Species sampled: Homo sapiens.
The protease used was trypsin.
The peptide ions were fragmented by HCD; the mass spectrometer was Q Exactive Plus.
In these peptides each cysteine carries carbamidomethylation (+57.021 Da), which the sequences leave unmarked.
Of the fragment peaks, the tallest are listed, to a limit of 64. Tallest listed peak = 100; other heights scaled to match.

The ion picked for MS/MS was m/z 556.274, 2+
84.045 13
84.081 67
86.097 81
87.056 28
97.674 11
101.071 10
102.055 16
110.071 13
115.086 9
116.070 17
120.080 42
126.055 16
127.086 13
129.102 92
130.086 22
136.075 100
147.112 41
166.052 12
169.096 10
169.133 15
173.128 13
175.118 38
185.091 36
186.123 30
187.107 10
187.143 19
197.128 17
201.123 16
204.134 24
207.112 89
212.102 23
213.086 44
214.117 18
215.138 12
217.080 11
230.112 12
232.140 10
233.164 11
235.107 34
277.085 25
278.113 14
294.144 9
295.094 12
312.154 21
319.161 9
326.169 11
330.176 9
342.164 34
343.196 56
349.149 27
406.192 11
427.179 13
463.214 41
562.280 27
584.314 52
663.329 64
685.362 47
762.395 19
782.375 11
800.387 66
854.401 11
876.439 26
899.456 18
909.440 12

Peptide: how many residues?
It contains 10 residues.

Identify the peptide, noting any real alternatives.
DPVDTPNPTR
Reliability: high, 99%
Competing matches: none

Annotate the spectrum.
y1 175.118; y5 584.314; y6 685.362; y7 800.387; y8 899.456; b2 213.086; b3 312.154; b4 427.179; y7-H2O 782.375; b3-H2O 294.144; a2 185.091; imm. N 87.056

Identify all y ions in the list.
y1, y5, y6, y7 and y8.

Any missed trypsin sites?
Zero missed sites.

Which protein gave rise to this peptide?
Antileukoproteinase (SLPI, P03973), residues 74 to 83.

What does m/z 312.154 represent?
The ion observed at m/z 312.154 is b3. It represents the first 3 residues (DPV), charge 1+.